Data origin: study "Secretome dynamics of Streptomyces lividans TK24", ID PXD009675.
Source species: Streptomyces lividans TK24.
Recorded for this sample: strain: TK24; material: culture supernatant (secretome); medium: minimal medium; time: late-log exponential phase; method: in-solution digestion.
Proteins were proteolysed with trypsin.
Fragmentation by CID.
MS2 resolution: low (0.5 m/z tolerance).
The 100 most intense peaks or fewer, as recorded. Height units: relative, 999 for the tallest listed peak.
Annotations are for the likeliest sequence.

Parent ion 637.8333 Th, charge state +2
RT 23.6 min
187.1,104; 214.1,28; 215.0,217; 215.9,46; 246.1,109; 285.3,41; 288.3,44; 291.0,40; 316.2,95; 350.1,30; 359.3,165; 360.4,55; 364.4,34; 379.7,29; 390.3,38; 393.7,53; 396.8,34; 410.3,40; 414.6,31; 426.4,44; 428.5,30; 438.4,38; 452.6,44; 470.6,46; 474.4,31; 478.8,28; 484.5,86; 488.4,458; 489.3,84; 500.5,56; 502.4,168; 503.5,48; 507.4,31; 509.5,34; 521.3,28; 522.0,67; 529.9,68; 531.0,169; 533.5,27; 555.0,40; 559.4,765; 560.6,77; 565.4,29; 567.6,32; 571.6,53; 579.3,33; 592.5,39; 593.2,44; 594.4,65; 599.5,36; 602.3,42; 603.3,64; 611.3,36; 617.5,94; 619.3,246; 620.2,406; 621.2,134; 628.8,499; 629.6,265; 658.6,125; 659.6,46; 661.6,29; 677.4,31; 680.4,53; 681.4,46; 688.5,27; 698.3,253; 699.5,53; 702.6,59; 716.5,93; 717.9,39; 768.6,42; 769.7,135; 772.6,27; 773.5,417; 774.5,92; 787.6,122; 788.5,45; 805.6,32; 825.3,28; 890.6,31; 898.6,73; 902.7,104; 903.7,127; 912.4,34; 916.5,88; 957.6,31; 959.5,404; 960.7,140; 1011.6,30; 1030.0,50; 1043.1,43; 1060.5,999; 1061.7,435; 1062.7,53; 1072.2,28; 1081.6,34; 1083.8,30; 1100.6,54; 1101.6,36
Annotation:
y2 +AR 246.1
y3 +L 359.3
y4 +E 488.4
y5 +A 559.4
y6 +V 658.6
y7 +D 773.5
y8 +E 902.7
y9 +G 959.5
y10 +T 1060.5
y10++ 531.0
b2 +TL 215.0
b3 +T 316.2
b5 +GE 502.4
b6 +D 617.5
b7 +V 716.5
b8 +A 787.6
b9 +E 916.5
b11 +LA 1100.6
b7-H2O 698.3
b10-H2O 1011.6
a2 187.1
a3 288.3
precursor-H2O++ 628.8
y3 isotope 360.4
y4 isotope 489.3
b5 isotope 503.5
y5 isotope 560.6
y6 isotope 659.6
b7-H2O isotope 699.5
y7 isotope 774.5
b8 isotope 788.5
y10 isotope 1061.7
b11 isotope 1101.6
Candidates:
* TLTGEDVAELAR (very high, 99%)
Theoretical neutral mass: 1273.6514 Da
Share of listed intensity explained: 63%
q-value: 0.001
Observed mass: 1273.652 Da
Stretches of unproven order: T1-L2